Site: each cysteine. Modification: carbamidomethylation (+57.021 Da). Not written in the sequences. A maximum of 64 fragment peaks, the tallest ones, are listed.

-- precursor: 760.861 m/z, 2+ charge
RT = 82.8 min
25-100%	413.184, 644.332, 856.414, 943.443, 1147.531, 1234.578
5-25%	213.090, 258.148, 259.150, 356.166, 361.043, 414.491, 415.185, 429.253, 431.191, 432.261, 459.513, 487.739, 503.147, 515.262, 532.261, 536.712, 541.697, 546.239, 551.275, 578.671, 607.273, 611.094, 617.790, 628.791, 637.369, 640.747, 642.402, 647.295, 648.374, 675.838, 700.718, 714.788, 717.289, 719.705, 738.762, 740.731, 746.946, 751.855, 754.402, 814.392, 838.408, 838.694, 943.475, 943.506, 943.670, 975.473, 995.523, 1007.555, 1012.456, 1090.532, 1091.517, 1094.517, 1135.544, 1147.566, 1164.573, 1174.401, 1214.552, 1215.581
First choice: (ac)-MLSGFSPDPDSLGR
Estimated confidence: 0.99
Calculated monoisotopic mass: 1519.6977 Da
Share of listed intensity explained: 42%
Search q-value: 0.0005
Residues whose order the peaks leave open: M1-L2, P7-D8, P9-D10, S11-R14
Peak labels: 432.261 [y4] | 644.332 [y6] | 856.414 [y8] | 943.443 [y9] | 1090.532 [y10] | 1147.531 [y11] | 1234.578 [y12] | 617.790 [y12^2] | 431.191 [b4] | 838.408 [y8-H2O] | 356.166 [b3-H2O] | 413.184 [b4-H2O] | 647.295 [b6-H2O] | 259.150 [a2] | 751.855 [p-H2O^2]

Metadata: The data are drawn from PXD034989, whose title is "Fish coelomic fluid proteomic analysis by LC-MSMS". The proteins had been digested by trypsin. MS used: timsTOF Pro.